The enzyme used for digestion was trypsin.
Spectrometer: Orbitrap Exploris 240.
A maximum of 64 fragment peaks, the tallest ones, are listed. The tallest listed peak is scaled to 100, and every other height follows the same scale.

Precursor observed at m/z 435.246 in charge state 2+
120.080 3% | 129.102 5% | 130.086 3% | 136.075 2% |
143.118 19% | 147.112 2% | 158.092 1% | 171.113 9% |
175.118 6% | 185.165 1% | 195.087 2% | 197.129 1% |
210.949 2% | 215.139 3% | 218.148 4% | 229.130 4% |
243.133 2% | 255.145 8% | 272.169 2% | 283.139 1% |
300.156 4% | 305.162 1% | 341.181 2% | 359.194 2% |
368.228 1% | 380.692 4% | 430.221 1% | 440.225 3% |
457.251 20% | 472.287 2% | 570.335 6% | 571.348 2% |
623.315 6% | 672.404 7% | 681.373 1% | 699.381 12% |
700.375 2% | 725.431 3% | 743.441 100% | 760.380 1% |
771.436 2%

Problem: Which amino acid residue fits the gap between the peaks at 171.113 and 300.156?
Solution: The step is 129.043; glutamate (E) has residue mass 129.043 and matches it.

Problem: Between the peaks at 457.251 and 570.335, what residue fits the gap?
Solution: They sit 113.084 apart, and that matches leucine or isoleucine (L/I) (residue mass 113.084).

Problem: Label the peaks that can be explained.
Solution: 175.118 y1; 457.251 y4; 229.130 y4++; 570.335 y5; 699.381 y6; 171.113 b2; 300.156 b3; 158.092 y1-NH3; 440.225 y4-NH3; 681.373 y6-H2O; 143.118 a2; 283.139 int PGQ

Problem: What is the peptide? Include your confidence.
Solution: GIELPGQR
Est. probability: 0.95

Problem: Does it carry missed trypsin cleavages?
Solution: None present.

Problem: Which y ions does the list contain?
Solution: y1, y4, y5 and y6.

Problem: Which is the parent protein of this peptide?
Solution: Probable polygalacturonase (OLEA9_A047113, A0A8S0R9I5), residues 122 to 129.